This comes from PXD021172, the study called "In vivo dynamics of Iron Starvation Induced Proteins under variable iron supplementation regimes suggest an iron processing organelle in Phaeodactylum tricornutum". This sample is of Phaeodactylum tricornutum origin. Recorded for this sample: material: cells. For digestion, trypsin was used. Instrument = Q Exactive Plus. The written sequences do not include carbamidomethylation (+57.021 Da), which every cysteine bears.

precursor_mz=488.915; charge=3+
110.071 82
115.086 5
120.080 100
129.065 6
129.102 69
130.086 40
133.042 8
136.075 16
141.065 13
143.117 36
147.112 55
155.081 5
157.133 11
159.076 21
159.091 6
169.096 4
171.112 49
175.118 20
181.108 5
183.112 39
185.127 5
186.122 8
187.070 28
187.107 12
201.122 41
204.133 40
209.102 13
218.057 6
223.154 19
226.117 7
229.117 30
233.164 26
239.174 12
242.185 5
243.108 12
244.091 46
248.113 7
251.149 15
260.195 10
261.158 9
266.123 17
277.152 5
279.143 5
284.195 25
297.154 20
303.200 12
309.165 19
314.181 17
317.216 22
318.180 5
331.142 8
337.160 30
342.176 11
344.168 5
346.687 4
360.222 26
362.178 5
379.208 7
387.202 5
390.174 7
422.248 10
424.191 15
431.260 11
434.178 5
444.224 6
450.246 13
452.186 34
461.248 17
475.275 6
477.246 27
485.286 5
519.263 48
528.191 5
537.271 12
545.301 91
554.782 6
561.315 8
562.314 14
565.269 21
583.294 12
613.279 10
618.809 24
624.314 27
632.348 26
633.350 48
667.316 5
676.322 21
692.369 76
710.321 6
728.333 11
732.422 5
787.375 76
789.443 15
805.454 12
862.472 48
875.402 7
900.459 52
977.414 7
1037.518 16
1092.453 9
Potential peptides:
* LDAGAHIYFCGLK	firm
Mods: only the fixed ones
Calculated mass: 1463.7231 Da
Matched intensity: 45%
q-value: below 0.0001
Observed mass: 1463.723 Da
Peaks accounted for:
imm F 120.080
imm H 110.071
y6 787.375
y1-H2O 129.102
y1 147.112
y7 900.459
y8^2+ 519.263
internal-DAG 244.091
a2 201.122
y1-NH3 130.086
internal-AGAH 337.160
b2 229.117
y5 624.314
y4 477.246
y11^2+ 618.809
y3 317.216
y12^2+ 676.322
b6 565.269
internal-GAH 266.123
y8 1037.518
imm Y 136.075
a6 537.271
y10^2+ 583.294
y2 260.195
imm C(cam) 133.042
internal-CGL 331.142
internal-GAHI 379.208
y9^2+ 554.782
internal-YFCG 528.191
y2-H2O 242.185
y12-H2O^2+ 667.316